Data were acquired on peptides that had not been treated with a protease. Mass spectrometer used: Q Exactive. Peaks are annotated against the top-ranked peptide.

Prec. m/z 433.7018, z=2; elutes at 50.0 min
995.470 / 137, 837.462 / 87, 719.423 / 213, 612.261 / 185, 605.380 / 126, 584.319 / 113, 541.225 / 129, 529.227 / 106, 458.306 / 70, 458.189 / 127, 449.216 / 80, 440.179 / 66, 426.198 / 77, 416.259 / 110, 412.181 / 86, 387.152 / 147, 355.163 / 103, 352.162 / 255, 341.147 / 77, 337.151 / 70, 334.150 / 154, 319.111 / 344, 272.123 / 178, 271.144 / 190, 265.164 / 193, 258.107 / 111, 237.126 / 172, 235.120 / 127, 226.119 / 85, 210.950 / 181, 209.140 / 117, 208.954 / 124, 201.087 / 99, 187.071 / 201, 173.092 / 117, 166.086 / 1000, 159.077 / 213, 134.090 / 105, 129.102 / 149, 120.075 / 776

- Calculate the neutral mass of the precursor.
  It comes to 865.389 Da, via (m/z − 1.00728) × 2.

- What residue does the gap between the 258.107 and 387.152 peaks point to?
  Gap of 129.045 observed, consistent with residue mass 129.043 for glutamate (E).

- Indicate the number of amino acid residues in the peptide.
  9 residues long.

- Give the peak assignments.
  - 159.077: a2
- 166.086: y1
- 187.071: b2
- 237.126: y2
- 258.107: b3
- 272.123: internal-AAE
- 387.152: b4
- 440.179: b5-18
- 458.189: b5
- 529.227: b6
- 612.261: b7-18

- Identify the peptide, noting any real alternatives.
  DAAEAATAF
Match probability: 0.99

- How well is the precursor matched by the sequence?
  The calculated m/z equals 433.6982; accordingly, the error equals +8.4 ppm.

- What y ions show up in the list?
  y1 and y2.